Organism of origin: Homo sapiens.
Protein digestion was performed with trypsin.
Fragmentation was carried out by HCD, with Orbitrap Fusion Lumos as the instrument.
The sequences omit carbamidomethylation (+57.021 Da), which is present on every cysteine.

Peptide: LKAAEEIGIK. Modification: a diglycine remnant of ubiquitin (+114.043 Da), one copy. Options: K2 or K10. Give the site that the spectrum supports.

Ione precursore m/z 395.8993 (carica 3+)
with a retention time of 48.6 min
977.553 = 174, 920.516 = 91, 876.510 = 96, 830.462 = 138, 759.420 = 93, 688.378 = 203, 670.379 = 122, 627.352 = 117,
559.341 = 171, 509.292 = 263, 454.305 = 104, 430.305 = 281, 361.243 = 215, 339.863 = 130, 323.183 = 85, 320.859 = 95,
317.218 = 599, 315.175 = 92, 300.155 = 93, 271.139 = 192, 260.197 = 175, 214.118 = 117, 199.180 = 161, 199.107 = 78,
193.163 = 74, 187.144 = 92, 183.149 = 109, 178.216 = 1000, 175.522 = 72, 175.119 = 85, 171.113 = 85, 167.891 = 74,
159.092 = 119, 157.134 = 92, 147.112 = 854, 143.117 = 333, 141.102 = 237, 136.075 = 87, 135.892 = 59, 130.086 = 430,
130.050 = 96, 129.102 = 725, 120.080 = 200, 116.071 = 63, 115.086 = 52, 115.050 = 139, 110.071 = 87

The fragment evidence, y1 at 147.112, y3 at 317.218 and y4 at 430.305, agrees with K2 but not with K10. LK(gg)AAEEIGIK, modified at K2.

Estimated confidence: secure
Interpreted peaks: 129.102: y1-H2O | 130.086: y1-NH3 | 147.112: y1 | 260.197: y2 | 300.155: internal EIG | 317.218: y3 | 430.305: y4 | 559.341: y5 | 627.352: b5 | 670.379: y6-H2O | 688.378: y6 | 759.420: y7 | 830.462: y8